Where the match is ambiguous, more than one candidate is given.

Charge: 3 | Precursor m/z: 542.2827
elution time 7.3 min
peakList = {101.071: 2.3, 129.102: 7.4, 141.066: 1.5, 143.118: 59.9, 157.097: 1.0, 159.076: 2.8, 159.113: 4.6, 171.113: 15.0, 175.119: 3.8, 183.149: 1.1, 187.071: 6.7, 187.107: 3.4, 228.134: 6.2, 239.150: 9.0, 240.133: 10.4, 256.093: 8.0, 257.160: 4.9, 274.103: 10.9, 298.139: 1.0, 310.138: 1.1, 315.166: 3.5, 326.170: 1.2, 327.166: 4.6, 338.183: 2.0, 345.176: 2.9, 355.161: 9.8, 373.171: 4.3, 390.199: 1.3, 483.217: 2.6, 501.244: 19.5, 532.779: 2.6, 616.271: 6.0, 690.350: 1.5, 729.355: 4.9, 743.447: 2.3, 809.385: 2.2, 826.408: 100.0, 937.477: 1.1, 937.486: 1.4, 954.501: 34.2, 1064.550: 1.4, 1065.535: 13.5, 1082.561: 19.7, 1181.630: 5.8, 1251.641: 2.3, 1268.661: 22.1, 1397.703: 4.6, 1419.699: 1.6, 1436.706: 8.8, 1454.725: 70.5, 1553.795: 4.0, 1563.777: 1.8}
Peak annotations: y6 (826.41) | y12 (1454.73) | a2 (143.12) | y7 (954.50) | y10 (1268.66) | y8 (1082.56) | y3 (501.24) | b2 (171.11) | y8-17 (1065.54) | internal GES (274.10) | y12-18 (1436.71) | internal GES-18 (256.09) | internal VG-28 (129.10) | internal GE (187.07) | b3 (228.13) | y4 (616.27) | y9 (1181.63) | internal QK (257.16) | y5 (729.36) | y11 (1397.70) | internal SV-28 (159.11) | internal VGES (373.17) | y13 (1553.80) | y1 (175.12) | internal SVQ (315.17) | internal SV (187.11) | internal GE-28 (159.08) | y8-18^2+ (532.78) | y10-17 (1251.64) | Q immonium (101.07) | y6-17 (809.39) | y2 (338.18) | y11-18^2+ (690.35) | y8-18 (1064.55) | internal PLD (326.17) | y7-17 (937.48) | internal VG (157.10)
Proposed sequence: AVGESVQKPLDYYR - confident
Modified residues: none
Chemical formula: C73H113N19O23
Precursor error: +0.4 ppm
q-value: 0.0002
Order taken from the database: none

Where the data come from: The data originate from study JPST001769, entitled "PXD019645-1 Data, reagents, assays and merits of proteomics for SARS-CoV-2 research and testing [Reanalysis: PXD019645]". The digestion used trypsin. Run on Orbitrap Fusion Lumos.